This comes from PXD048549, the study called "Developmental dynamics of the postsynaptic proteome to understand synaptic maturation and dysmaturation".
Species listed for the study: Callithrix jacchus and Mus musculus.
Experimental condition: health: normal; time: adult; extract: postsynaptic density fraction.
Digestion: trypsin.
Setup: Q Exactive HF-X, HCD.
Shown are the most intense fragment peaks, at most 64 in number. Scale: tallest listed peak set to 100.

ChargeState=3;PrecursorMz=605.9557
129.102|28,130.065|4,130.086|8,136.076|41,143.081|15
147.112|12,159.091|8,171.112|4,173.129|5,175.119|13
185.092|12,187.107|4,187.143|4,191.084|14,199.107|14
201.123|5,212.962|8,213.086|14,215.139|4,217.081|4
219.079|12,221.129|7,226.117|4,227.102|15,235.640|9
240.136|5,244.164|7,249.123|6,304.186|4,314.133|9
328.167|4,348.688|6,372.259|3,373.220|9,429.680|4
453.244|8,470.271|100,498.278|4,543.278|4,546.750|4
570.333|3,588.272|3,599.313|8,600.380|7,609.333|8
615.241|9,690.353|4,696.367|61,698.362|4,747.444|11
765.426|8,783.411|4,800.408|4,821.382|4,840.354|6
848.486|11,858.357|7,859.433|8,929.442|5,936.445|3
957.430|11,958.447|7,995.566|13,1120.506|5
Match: PDTWDKDVYPEPPTR (0.99)
Mods: none
Theoretical neutral mass: 1814.8475 Da
Share of listed intensity explained: 59%
Backbone bonds with an ion: 10 of 14
Species: Callithrix jacchus
Peaks accounted for: 470.271 -> y4+, 696.367 -> y6+, 136.076 -> imm. Y, 227.102 -> internal-PE, 213.086 -> b2+, 199.107 -> internal-PT, 175.119 -> y1+, 185.092 -> a2+, 957.430 -> b8+, 615.241 -> b5+, 235.640 -> y4++, 314.133 -> b3+, 373.220 -> y3+, 599.313 -> y5+, 859.433 -> y7+, 159.091 -> imm. W, 453.244 -> y4-NH3+, 858.357 -> b7+, 840.354 -> b7-H2O+, 348.688 -> y6++, 1120.506 -> b9+, 821.382 -> b14++, 171.112 -> internal-PT-CO, 429.680 -> b7++, 217.081 -> internal-DT